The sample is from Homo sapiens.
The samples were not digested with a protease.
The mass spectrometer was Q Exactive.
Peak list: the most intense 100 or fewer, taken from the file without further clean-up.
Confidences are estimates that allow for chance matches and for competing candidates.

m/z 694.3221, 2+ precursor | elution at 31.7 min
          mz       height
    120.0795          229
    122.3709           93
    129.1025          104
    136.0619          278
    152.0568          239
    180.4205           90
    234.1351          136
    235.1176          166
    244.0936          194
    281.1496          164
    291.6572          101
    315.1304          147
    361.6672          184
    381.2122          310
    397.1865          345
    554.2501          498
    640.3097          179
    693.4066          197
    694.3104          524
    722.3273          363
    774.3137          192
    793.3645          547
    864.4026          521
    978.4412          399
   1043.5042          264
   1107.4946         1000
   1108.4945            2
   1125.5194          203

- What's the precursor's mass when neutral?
  A neutral mass of 1386.630 Da follows from (m/z − 1.00728) × 2.

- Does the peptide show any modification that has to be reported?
  Yes, it bears oxidation on M5.

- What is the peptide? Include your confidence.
  HPTPM[Oxidation]AAAANEVY, probability 99%

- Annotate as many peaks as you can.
  b2 (235.1176) | NE internal (244.0936) | y2 (281.1496) | ANE internal (315.1304) | b7²⁺ (361.6672) | b8²⁺ (397.1865) | b11²⁺ (554.2501) | b7 (722.3273) | b8 (793.3645) | b9 (864.4026) | b10 (978.4412) | b11 (1107.4946) | b11 isotope (1108.4945)

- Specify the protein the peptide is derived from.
  Cytokine-like nuclear factor N-PAC (GLYR1, Q49A26), residues 519 to 531.